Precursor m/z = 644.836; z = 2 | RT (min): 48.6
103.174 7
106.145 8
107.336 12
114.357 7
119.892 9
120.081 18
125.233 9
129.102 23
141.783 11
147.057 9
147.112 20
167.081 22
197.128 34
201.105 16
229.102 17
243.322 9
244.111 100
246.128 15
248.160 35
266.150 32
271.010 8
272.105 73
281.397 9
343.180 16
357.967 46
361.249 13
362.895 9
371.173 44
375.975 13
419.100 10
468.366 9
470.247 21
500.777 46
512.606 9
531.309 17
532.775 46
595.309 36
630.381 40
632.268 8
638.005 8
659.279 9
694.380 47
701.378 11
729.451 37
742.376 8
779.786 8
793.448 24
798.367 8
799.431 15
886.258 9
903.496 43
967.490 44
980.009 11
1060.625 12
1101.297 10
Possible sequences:
- [-17.0265]-QIPC[+57.0215]IVSM[+15.9949]LTK (0.99)
Explained intensity: 41%
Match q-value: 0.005
Source protein: Caspase-3 (CASP3, P42574)
Location: 261-271
Precursor neutral mass: 1287.657 Da
Residues the ladder does not order: Q1-I2, C4-I5, S7-M8
Fragment ions: 147.112 -> y1; 248.160 -> y2; 361.249 -> y3; 595.309 -> y5; 694.380 -> y6; 967.490 -> y8; 532.775 -> y9^2+; 129.102 -> y1-H2O; 531.309 -> y5-CH4SO; 630.381 -> y6-CH4SO; 903.496 -> y8-CH4SO; 500.777 -> y9-CH4SO^2+; 197.128 -> a2; 371.173 -> int IPC[+57.0215]

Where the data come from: The biological material was derived from Homo sapiens. Protein cleavage by trypsin. Mass spectrometer LTQ Orbitrap Velos, fragmentation HCD.